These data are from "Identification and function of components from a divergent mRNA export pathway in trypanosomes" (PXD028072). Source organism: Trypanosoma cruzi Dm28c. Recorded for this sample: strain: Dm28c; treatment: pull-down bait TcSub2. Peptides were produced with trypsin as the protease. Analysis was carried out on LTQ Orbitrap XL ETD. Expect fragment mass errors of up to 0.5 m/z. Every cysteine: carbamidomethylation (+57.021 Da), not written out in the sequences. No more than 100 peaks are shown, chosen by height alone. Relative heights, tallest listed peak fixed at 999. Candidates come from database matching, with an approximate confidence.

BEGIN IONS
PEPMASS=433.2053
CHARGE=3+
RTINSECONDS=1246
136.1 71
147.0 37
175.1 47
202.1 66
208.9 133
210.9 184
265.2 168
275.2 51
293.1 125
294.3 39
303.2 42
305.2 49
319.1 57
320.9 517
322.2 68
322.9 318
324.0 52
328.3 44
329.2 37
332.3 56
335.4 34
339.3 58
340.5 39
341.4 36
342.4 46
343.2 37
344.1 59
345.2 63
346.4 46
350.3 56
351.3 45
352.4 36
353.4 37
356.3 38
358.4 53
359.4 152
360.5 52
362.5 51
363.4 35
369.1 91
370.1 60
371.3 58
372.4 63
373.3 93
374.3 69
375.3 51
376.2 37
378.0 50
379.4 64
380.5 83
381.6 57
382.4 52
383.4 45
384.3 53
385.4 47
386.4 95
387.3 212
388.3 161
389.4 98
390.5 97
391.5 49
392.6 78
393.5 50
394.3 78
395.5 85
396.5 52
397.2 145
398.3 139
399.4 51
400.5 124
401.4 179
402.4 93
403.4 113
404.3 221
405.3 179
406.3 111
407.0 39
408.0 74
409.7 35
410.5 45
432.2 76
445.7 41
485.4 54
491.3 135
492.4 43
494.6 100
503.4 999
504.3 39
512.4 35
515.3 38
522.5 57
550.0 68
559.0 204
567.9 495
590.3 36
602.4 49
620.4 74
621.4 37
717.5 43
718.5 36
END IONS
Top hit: YEDRNESTVGK (99%)
Modified residues: none | Precursor mass error: -0.4 ppm | Bond coverage: 6 of 10 | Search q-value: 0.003 | Species: Trypanosoma cruzi | Measured neutral mass: 1296.594 Da
What each peak is:
503.4,y9²⁺
567.9,y10²⁺
404.3,y4
387.3,y4-NH3
265.2,a2
491.3,y5
293.1,b2
386.4,y4-H2O
620.4,y6
492.4,y5 iso1
303.2,y3
621.4,y6 iso1